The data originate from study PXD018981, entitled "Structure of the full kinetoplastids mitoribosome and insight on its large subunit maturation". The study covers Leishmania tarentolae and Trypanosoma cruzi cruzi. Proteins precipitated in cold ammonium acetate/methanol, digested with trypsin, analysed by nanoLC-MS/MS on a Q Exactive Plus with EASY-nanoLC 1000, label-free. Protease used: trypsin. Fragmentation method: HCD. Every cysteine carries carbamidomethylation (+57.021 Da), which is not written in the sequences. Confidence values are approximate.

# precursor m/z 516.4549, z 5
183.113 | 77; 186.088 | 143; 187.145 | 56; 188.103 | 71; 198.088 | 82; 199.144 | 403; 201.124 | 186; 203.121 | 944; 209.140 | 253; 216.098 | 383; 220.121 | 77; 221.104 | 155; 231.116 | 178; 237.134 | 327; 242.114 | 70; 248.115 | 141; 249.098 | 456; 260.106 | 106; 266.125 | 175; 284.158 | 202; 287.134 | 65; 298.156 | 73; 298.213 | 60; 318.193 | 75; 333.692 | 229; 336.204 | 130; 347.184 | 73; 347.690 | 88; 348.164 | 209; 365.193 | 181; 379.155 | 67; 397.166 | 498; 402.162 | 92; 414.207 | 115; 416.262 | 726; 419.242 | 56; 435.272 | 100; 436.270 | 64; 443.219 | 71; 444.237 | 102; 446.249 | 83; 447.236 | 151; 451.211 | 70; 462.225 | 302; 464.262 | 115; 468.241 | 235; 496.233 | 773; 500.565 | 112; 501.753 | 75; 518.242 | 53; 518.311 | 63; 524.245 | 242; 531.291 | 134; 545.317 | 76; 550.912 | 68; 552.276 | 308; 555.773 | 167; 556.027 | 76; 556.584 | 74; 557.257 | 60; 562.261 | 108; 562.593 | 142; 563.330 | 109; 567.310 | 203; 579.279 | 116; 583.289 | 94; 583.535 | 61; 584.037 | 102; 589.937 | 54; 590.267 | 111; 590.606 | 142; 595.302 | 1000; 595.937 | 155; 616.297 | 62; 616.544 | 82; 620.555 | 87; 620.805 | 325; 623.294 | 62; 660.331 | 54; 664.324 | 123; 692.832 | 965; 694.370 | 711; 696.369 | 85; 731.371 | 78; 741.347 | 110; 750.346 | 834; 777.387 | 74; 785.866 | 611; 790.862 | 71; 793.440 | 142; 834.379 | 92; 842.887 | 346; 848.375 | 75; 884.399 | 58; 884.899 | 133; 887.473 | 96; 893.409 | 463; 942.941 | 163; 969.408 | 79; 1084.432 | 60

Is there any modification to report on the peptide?
No modifications to list.

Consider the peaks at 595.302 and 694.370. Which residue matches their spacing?
It works out to 99.068, which fits valine (V) (residue mass 99.068).

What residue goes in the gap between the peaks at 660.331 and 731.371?
gap=71.040; residue=alanine (A); residue mass=71.037

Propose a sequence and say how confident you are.
VMQHVVVTNADGSHTDRAEDLQR, probability 99%

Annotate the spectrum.
183.113 -> VT-H2O internal | 186.088 -> NA internal | 188.103 -> TN-CO internal | 198.088 -> TN-H2O internal | 199.144 -> VV internal | 201.124 -> VT internal | 203.121 -> a2 | 209.140 -> HV-CO internal | 216.098 -> TN internal | 231.116 -> b2 | 237.134 -> HV internal | 260.106 -> MQ internal | 266.125 -> QH internal | 287.134 -> TNA internal | 298.156 -> b5²⁺ | 298.213 -> VVV internal | 336.204 -> HVV internal | 347.690 -> b6²⁺ | 365.193 -> QHV internal | 397.166 -> MQH internal | 402.162 -> TNAD internal | 414.207 -> y10³⁺ | 416.262 -> y3 | 435.272 -> HVVV internal | 443.219 -> y11³⁺ | 444.237 -> y7²⁺ | 462.225 -> y12³⁺ | 464.262 -> QHVV internal | 468.241 -> a4 | 496.233 -> b4 | 500.565 -> y13³⁺ | 501.753 -> y8²⁺ | 524.245 -> y14³⁺ | 531.291 -> y4 | 552.276 -> y9²⁺ | 562.261 -> y15³⁺ | 562.593 -> y15³⁺ isotope | 567.310 -> a5 | 595.302 -> b5 | 595.937 -> y16³⁺ | 620.805 -> y10²⁺ | 660.331 -> y5 | 664.324 -> y11²⁺ | 692.832 -> y12²⁺ | 694.370 -> b6 | 731.371 -> y6 | 741.347 -> y13-H2O²⁺ | 750.346 -> y13²⁺ | 785.866 -> y14²⁺ | 793.440 -> b7 | 834.379 -> y15-NH3²⁺ | 842.887 -> y15²⁺ | 884.399 -> y16-H2O²⁺ | 884.899 -> y16-NH3²⁺ | 887.473 -> y7 | 893.409 -> y16²⁺ | 942.941 -> y17²⁺

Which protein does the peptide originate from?
Kinteoplast poly(A) polymerase complex 1 subunit (LtaPh_3228700, A0A640KPE5, Leishmania tarentolae), residues 669 to 691.